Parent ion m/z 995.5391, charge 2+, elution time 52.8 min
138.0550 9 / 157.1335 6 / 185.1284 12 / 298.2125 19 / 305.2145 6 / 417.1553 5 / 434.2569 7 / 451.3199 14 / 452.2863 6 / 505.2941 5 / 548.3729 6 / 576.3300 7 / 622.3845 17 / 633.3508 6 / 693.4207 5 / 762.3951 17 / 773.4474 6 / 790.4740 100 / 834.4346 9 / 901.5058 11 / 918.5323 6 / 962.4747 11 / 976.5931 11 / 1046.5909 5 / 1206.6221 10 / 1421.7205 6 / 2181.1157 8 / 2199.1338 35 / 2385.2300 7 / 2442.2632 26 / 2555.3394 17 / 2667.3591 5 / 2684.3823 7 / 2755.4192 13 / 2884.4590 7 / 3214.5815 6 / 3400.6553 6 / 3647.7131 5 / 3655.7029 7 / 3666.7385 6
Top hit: ALLVTASQC(+57.02)QQPAGNK(+304.21)
Conf.: 0.99
PTMs: carbamidomethylation on C9 and a TMTpro tag on K16
Theoretical neutral mass: 1989.0638 Da
Cleavages seen: 10 of 15
Species: Rattus norvegicus
Neutral mass: 1989.064 Da
Order not fixed by the main ion series: A1-L2, V4-A6, S7-Q8, G14-N15
Peak labels: {"a2+": 157.1335, "b2+": 185.1284, "b3+": 298.2125, "tag ion": 305.2145, "int. QC(+57.02)Q": 417.1553, "y1+": 451.3199, "y3+": 622.3845, "y4+": 693.4207, "y5-NH3+": 773.4474, "y5+": 790.4740, "y6-NH3+": 901.5058, "y6+": 918.5323, "y7+": 1046.5909, "y8+": 1206.6221, "y10+": 1421.7205}

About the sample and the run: The sample derives from Rattus norvegicus. Conditions of this sample: material: hippocampus; time: young adult (8 weeks old at start); tmt mix: ethanol gavage and water gavage rats; fraction: 2. Proteins were proteolysed with trypsin. Acquisition was done on Q Exactive HF.